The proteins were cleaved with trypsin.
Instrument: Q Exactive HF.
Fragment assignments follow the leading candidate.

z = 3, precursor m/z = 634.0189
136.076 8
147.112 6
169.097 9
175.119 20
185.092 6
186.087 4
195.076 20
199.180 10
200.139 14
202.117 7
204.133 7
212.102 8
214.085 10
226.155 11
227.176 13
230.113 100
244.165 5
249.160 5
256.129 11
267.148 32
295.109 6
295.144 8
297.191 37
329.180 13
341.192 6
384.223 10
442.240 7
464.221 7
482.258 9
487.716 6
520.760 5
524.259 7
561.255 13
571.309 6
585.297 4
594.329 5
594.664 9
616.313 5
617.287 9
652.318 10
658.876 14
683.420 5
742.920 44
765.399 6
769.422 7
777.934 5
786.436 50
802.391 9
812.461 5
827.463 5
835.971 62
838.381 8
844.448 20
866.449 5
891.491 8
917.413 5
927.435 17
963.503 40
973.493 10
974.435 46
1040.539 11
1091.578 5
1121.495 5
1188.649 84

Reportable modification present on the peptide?
Negative.

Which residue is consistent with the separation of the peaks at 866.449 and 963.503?
The peaks are 97.054 apart, matching proline (P) with residue mass 97.053.

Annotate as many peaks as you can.
- y1, 175.119
- y3, 524.259
- y4, 652.318
- y5, 765.399
- y6, 866.449
- y7, 963.503
- y7^2, 482.258
- y9, 1188.649
- y10^2, 658.876
- y12^2, 742.920
- y13^2, 786.436
- y14^2, 835.971
- b2, 230.113
- b3, 329.180
- y14-NH3^2, 827.463
- y15-NH3^2, 891.491
- b2-H2O, 212.102
- a2, 202.117
- int PA, 169.097
- int SP, 185.092
- int AK, 200.139
- int KP, 226.155
- int SPA, 256.129
- int PAK, 297.191
- int SPAK, 384.223
- immonium Y, 136.076

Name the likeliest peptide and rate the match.
TQVSPAKPKPTIQWYR, 99%

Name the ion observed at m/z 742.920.
The peak at m/z 742.920 is the ion y12^2, which here means the last 12 residues (PAKPKPTIQWYR), charge 2+.

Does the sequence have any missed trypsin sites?
No missed sites.